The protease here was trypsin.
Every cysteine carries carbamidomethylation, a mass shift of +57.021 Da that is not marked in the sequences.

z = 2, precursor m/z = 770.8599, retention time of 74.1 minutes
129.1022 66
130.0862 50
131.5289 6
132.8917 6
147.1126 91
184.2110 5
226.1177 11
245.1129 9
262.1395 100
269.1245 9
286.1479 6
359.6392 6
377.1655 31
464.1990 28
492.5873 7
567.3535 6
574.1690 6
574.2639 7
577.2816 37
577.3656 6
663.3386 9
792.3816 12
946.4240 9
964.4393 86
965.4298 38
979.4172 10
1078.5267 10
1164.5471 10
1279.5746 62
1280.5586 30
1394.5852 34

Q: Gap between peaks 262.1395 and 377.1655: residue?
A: Subtraction gives 115.0260, which matches the residue mass of aspartate (D) (115.0269).

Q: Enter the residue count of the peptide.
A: Number of residues: 13.

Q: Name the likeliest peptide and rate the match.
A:
  ERLYTEGDLSDDK, probability 0.99

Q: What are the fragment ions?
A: 129.1022 [y1-H2O], 130.0862 [y1-NH3], 147.1126 [y1], 245.1129 [y2-NH3], 262.1395 [y2], 269.1245 [b2-NH3], 286.1479 [b2], 377.1655 [y3], 464.1990 [y4], 574.2639 [b10-NH3^2], 577.2816 [y5], 663.3386 [b5], 792.3816 [b6], 946.4240 [b8-H2O], 964.4393 [b8], 979.4172 [y9], 1164.5471 [b10], 1279.5746 [b11], 1394.5852 [b12]

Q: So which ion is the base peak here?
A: The annotation at m/z 262.1395 is y2, which stands for the last 2 residues (DK), charge 1+.

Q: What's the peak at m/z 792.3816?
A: Peak at m/z 792.3816, assigned b6: the first 6 residues (ERLYTE), charge 1+.